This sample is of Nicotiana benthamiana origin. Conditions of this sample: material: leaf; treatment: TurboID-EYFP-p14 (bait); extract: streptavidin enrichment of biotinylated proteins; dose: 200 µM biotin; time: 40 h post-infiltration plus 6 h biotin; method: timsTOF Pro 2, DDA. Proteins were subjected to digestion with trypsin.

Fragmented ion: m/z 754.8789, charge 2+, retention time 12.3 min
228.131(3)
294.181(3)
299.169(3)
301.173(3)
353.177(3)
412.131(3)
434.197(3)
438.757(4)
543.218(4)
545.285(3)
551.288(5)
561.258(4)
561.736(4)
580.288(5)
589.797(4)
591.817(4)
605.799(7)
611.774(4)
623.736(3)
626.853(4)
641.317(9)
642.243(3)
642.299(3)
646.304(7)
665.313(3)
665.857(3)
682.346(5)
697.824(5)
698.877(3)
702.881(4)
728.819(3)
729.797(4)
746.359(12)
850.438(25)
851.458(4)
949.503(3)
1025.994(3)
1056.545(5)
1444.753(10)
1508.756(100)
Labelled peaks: 682.346 [y5], 850.438 [y7], 949.503 [y8], 605.799 [y10^2+], 641.317 [y11^2+], 228.131 [b2], 299.169 [b3], 665.313 [y5-NH3], 543.218 [b5-NH3], 642.299 [b6-NH3], 746.359 [prec-NH3^2+]
Possible peptides:
  NIANM(ox)VPAYDKTR	0.90
Calculated monoisotopic mass: 1507.7453 Da | Share of listed intensity explained: 26% | Neutral mass: 1507.743 Da | Stretches of unproven order: N1-I2, N4-M5, P7-A8, Y9-R13